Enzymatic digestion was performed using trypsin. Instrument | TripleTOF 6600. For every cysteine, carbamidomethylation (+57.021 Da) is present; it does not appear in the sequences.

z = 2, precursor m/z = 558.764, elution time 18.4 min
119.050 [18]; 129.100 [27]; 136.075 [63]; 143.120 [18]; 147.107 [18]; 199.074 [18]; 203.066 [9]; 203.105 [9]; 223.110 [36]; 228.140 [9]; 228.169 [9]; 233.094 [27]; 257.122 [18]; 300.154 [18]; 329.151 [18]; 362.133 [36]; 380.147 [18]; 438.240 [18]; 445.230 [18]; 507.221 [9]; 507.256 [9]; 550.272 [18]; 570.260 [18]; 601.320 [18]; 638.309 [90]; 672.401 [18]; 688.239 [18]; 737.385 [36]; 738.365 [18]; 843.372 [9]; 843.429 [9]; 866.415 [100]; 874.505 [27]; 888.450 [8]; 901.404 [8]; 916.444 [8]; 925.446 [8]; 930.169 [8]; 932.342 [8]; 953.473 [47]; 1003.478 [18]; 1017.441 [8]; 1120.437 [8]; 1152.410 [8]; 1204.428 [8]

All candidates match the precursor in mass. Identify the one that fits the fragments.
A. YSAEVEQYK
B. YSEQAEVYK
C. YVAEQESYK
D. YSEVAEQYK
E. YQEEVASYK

YSEVAEQYK, choice D. The number of matched b and y ions is 3 for A, 4 for B, 1 for C, 6 for D and 1 for E.

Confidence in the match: firm
Ions assigned: 136.075 immonium Y | 223.110 a2 | 233.094 b2-H2O | 300.154 internal-EVA | 362.133 b3-H2O | 380.147 b3 | 438.240 y3 | 638.309 y5 | 737.385 y6 | 866.415 y7 | 953.473 y8